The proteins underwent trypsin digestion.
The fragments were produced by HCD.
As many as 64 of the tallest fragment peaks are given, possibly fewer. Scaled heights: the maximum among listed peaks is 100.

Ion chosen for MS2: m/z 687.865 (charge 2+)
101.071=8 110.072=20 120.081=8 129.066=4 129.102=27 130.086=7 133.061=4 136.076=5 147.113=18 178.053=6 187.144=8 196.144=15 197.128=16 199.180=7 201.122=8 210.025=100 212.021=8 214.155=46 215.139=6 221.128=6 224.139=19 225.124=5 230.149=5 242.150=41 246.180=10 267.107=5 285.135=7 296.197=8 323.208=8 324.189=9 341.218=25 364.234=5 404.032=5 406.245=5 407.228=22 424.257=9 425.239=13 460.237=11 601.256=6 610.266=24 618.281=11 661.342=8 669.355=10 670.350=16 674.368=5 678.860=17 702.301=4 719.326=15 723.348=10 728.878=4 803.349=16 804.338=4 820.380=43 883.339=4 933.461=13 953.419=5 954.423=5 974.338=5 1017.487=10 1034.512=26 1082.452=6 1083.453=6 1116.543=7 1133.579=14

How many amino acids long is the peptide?
Number of residues: 12.

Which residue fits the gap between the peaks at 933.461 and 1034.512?
The residue mass of threonine (T) is 101.048, which matches the gap of 101.051.

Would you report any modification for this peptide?
Negative.

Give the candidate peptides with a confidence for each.
1) QLVTITTKENNN, near certain, 99%

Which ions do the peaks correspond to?
y_1 = 133.061, y_5 = 618.281, y_6 = 719.326, y_7 = 820.380, y_8 = 933.461, y_9 = 1034.512, y_10 = 1133.579, b_2 = 242.150, b_3 = 341.218, y_5-NH3 = 601.256, y_6-NH3 = 702.301, y_7-NH3 = 803.349, y_9-NH3 = 1017.487, y_10-NH3 = 1116.543, b_2-H2O = 224.139, b_2-NH3 = 225.124, b_3-H2O = 323.208, b_3-NH3 = 324.189, b_4-H2O = 424.257, b_4-NH3 = 425.239, a_1 = 101.071, a_2 = 214.155, parent-H2O++ = 678.860, int(TI-CO) = 187.144, int(TI-H2O) = 197.128, int(VT) = 201.122, int(TI) = 215.139, int(TK) = 230.149, int(TTKE) = 460.237

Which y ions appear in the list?
y1, y5, y6, y7, y8, y9 and y10.

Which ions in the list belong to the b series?
b2 and b3.

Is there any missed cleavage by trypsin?
1, after K8.

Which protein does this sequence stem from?
ARF GTPase-activating protein GIT2 (GIT2, Q14161), residues 748 to 759.